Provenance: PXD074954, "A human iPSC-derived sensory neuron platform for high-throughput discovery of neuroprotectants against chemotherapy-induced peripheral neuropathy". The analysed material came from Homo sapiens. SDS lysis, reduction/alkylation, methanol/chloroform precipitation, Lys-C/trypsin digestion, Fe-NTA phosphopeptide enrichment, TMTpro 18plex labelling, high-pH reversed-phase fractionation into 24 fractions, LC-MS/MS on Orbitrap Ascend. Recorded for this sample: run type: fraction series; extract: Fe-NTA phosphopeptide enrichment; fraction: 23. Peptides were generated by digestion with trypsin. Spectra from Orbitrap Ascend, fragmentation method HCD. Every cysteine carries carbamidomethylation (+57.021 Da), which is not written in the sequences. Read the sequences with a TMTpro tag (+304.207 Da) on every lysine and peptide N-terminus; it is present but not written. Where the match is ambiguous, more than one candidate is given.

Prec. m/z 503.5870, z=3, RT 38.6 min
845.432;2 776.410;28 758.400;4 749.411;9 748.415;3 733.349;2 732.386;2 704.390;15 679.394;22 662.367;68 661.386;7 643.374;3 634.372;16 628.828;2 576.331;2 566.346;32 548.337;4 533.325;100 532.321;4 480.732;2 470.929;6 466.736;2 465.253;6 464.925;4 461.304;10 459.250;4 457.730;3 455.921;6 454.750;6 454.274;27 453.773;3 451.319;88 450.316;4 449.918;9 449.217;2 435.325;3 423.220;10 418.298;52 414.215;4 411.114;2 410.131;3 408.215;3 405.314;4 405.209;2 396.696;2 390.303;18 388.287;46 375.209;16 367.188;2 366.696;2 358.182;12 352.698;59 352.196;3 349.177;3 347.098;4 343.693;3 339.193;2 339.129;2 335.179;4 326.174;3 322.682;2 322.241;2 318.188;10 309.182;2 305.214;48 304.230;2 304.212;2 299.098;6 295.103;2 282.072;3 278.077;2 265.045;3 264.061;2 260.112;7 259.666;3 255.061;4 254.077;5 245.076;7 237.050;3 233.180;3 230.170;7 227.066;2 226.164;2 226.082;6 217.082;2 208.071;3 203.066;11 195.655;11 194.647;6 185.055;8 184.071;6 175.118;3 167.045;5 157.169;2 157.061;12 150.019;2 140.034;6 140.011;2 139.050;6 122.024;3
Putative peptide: IDENS(ph)DK
Assignment confidence: 0.99
Close rivals: nothing close
PTMs: phosphorylation on S5 | Chemical formula: C48[13C]14H104N11[15N]4O25P | Matched intensity: 52% | Bonds covered: 6 of 6 | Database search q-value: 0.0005 | Source protein: Formin-binding protein 4 (FNBP4, Q8N3X1) | Observed mass: 1507.739 Da | Residues whose order the peaks leave open: none
Fragment matches:
451.32 y1
226.16 y1++
566.35 y2
733.35 y3
418.30 b1
533.33 b2
662.37 b3
776.41 b4
548.34 y2-H2O
318.19 y3-H3PO4++
749.41 y4-H3PO4
375.21 y4-H3PO4++
758.40 b4-H2O
845.43 b5-H3PO4
390.30 a1
634.37 a3
748.42 a4
470.93 parent-H3PO4+++
217.08 int DE-CO
227.07 int DE-H2O
245.08 int DE
305.21 intact tag